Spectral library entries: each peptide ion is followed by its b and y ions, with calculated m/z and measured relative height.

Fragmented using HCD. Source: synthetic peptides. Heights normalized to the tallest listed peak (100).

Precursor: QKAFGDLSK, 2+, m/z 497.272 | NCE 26
[147.113,15] (y1)
[234.145,19] (y2)
[257.161,1] (b2)
[328.198,6] (b3)
[347.229,26] (y3)
[433.243,9] (y8++)
[462.256,4] (y4)
[519.277,40] (y5)
[647.315,3] (b6)
[666.346,40] (y6)
[737.383,100] (y7)
[847.431,2] (b8)
[865.478,4] (y8)

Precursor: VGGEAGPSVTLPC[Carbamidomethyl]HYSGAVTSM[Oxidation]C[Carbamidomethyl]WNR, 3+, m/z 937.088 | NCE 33
[157.097,37] (b2)
[175.119,32] (y1)
[214.119,52] (b3)
[289.162,7] (y2)
[343.161,27] (b4)
[414.198,27] (b5)
[475.241,8] (y3)
[635.272,13] (y4)
[754.373,11] (b9)
[792.838,22] (y13++)
[869.339,11] (y6)
[921.379,100] (y15++)
[970.387,31] (y7)
[977.922,12] (y16++)
[1028.445,15] (y17++)
[1069.455,12] (y8)
[1077.979,8] (y18++)
[1170.022,20] (y20++)
[1197.514,22] (y10)
[1198.533,35] (y21++)
[1234.051,10] (y22++)
[1284.546,41] (y11)
[1447.609,32] (y12)
[1841.752,18] (y15)

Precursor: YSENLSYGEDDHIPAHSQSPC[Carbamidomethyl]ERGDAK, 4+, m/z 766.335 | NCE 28
[147.113,6] (y1)
[218.150,27] (y2)
[251.103,31] (b2)
[380.145,6] (b3)
[494.188,10] (b4)
[607.272,15] (b5)
[617.778,11] (y11++)
[686.307,13] (y12++)
[735.991,29] (y20+++)
[770.352,100] (y14++)
[790.345,36] (y21+++)
[819.356,86] (y22+++)
[826.894,10] (y15++)
[857.051,22] (y23+++)
[895.065,24] (y24+++)
[895.424,44] (y16++)
[932.425,51] (y8)
[938.079,18] (y25+++)
[952.937,10] (y17++)
[967.090,21] (y26+++)
[1010.451,15] (y18++)
[1019.457,11] (y9)
[1103.483,39] (y20++)
[1147.516,6] (y10)
[1185.014,14] (y21++)
[1228.530,29] (y22++)
[1234.548,12] (y11)
[1539.697,13] (y14)

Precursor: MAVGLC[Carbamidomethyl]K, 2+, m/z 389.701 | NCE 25
[147.113,16] (y1)
[203.085,64] (b2)
[288.662,4] (y5++)
[307.143,28] (y2)
[477.249,51] (y4)
[576.317,100] (y5)
[647.354,90] (y6)

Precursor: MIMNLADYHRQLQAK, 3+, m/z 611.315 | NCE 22
[147.113,4] (y1)
[245.132,20] (b2)
[376.172,3] (b3)
[522.291,3] (y8++)
[579.804,4] (y9++)
[603.299,11] (b5)
[615.323,16] (y10++)
[623.297,3] (b10++)
[671.865,6] (y11++)
[728.886,22] (y12++)
[794.407,100] (y13++)
[850.949,12] (y14++)

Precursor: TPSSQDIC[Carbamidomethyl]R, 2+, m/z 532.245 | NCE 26
[175.119,9] (y1)
[199.108,21] (b2)
[286.140,3] (b3)
[335.150,4] (y2)
[433.195,15] (y7++)
[448.234,10] (y3)
[481.722,100] (y8++)
[501.230,9] (b5)
[563.261,13] (y4)
[616.257,6] (b6)
[691.319,12] (y5)
[778.351,15] (y6)
[865.383,37] (y7)